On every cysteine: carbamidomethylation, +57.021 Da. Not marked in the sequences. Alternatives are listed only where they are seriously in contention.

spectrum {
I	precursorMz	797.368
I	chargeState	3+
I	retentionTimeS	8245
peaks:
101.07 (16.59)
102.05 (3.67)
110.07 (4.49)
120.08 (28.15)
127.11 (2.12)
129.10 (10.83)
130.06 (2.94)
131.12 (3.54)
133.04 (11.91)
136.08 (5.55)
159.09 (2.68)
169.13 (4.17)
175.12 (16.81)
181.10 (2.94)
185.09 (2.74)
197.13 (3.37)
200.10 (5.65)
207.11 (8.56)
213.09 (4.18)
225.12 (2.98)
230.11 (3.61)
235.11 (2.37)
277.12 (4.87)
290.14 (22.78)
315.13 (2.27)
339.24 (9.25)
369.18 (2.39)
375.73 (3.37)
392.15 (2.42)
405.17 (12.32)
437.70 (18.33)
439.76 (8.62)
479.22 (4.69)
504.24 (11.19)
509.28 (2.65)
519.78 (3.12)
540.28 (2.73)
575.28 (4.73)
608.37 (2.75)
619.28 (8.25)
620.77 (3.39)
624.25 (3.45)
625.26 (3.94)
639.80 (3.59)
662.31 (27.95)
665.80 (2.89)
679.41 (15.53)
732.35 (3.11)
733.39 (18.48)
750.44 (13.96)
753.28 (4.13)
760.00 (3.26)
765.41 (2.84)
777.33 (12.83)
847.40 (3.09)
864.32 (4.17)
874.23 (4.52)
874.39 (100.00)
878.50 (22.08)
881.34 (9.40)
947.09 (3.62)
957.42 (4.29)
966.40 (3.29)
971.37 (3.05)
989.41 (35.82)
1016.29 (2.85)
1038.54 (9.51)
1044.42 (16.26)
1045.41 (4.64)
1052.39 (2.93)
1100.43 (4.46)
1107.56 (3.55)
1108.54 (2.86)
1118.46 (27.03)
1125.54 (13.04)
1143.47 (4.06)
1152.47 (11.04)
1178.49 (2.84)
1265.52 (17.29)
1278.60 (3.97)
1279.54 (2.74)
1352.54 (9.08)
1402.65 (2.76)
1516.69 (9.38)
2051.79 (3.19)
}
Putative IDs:
1) KPLPTAAAQCSFEDPDSAVDDR, 99%
Bonds covered: 17 of 21; Source protein: Protein unc-13 homolog B (UNC13B, O14795); Residues: 166-187; Protein's organism: Homo sapiens; Measured neutral mass: 2389.082 Da; Residues whose order the peaks leave open: K1-L3, P4-A6
Annotation:
m/z 101.07: immonium Q
m/z 102.05: immonium E
m/z 120.08: immonium F
m/z 133.04: immonium C(cam)
m/z 175.12: y1
m/z 185.09: DP-CO internal
m/z 200.10: AQ internal
m/z 207.11: SF-CO internal
m/z 213.09: DP internal
m/z 235.11: SF internal
m/z 277.12: FE internal
m/z 290.14: y2
m/z 339.24: b3
m/z 375.73: b8^2
m/z 405.17: y3
m/z 437.70: y8^2
m/z 439.76: b9^2
m/z 504.24: y4
m/z 519.78: b10^2
m/z 575.28: y5
m/z 608.37: b6
m/z 624.25: y11-H2O^2
m/z 662.31: y6
m/z 679.41: b7
m/z 750.44: b8
m/z 777.33: y7
m/z 874.39: y8
m/z 878.50: b9
m/z 989.41: y9
m/z 1038.54: b10
m/z 1107.56: b11-H2O
m/z 1108.54: b11-NH3
m/z 1118.46: y10
m/z 1265.52: y11
m/z 1352.54: y12
m/z 1516.69: b14

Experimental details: The biological material was derived from Homo sapiens. Sample details: fraction: 08. The peptides result from digestion with trypsin. The data were collected using HCD fragmentation.